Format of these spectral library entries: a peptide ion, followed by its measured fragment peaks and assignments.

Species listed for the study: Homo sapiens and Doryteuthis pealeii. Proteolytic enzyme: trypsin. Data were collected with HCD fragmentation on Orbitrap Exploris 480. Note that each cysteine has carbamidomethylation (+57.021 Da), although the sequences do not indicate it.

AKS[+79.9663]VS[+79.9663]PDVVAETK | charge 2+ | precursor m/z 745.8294
153.102;52
155.118;94
158.092;59
159.112;149
165.102;46
167.081;53
169.133;50
171.112;59 <int(VA)>
175.118;320
180.113;44
182.128;190 <b2-H2O+>
183.112;133 <b2-NH3+>
185.091;64
187.107;110
200.139;999 <b2+>
201.087;56 <int(AE)>
201.123;100
226.118;82
230.149;112 <y2-H2O+>
240.134;71
246.155;646
248.160;516 <y2+>
251.150;76
252.134;52
258.145;56
266.149;46
269.160;266 <b3-H3PO4+>
298.139;50
312.156;46 <int(PDV)>
325.187;66
340.233;55
351.202;58
359.190;121 <y3-H2O+>
361.182;130
368.229;115 <b4-H3PO4+>
377.202;76 <y3+>
420.224;62
437.248;136
448.239;358 <y4+>
459.755;48
464.245;43 <y9-H3PO4++>
468.650;50
472.213;138
476.650;77
477.154;85
490.225;105
503.656;46
511.213;70
525.636;50
526.141;70
535.225;106 <b5-H3PO4+>
547.308;267 <y5+>
548.288;87
549.268;42
582.335;187
596.304;42
611.304;55 <int(PDVVAE)>
616.210;45
616.714;50
625.720;53
635.312;96
638.847;58
639.345;70
646.374;129 <y6+>
647.243;50
647.852;663
656.856;110
661.320;50 <y12-H3PO4++>
674.271;169
687.835;55
688.330;72
696.840;740 <parent-H3PO4++>
700.252;65
701.358;147
748.400;81
840.444;81 <y8-H2O+>
846.374;93 <b8-H3PO4+>
847.463;77
858.454;647 <y8+>
867.426;49
917.446;45
918.509;51
927.475;293 <y9-H3PO4+>
945.445;105 <b9-H3PO4+>
1007.441;49 <y9-H2O+>
1016.479;76 <b10-H3PO4+>
1025.454;156 <y9+>
1026.551;237 <y10-H3PO4+>
1047.544;85
1077.558;47
1078.542;64
1095.565;470
1113.577;118
1124.525;64 <y10+>
1145.522;100 <b11-H3PO4+>
1175.536;54
1176.523;72
1193.541;387 <y11-H3PO4+>
1211.555;51
1291.523;46 <y11+>
Conf.: 99%